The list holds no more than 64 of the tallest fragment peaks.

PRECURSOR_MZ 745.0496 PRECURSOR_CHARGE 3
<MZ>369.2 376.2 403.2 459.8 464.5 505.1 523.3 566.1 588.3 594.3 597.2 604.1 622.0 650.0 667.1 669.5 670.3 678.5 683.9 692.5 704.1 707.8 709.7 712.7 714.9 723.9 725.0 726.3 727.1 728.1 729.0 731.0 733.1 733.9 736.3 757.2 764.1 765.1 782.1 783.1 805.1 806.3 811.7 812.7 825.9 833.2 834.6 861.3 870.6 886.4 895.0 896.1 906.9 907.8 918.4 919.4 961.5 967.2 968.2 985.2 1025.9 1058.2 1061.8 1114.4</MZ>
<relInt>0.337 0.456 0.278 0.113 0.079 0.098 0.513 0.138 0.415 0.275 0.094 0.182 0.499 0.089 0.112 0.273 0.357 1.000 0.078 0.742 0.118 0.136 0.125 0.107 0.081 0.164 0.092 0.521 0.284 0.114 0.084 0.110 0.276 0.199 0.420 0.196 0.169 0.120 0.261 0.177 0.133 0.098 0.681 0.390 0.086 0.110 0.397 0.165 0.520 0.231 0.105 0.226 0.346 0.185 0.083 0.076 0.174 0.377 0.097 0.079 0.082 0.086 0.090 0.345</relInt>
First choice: [TMT6plex]-FSVLELQEYLDTYNNR
Estimated confidence: 90%
Precursor mass error: +0.2 ppm; Bonds covered: 9 of 15; Protein: Protein furry homolog (Fry, E9Q8I9); Protein positions: 2781-2796; Species: Mus musculus; Residues whose order the peaks leave open: F1-S2, V3-E5, D11-T12, N14-R16
Peak labels: 403.2 y3; 464.5 b2; 566.1 y4; 588.3 b8^2; 594.3 y9^2; 670.3 b9^2; 714.9 y11^2; 726.3 b10^2; 834.6 b12^2; 906.9 b13-18^2; 918.4 b6

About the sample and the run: Sample species: Mus musculus. The digesting enzyme was trypsin. Precursors were fragmented using CID. Fragment tolerance: 0.5 m/z.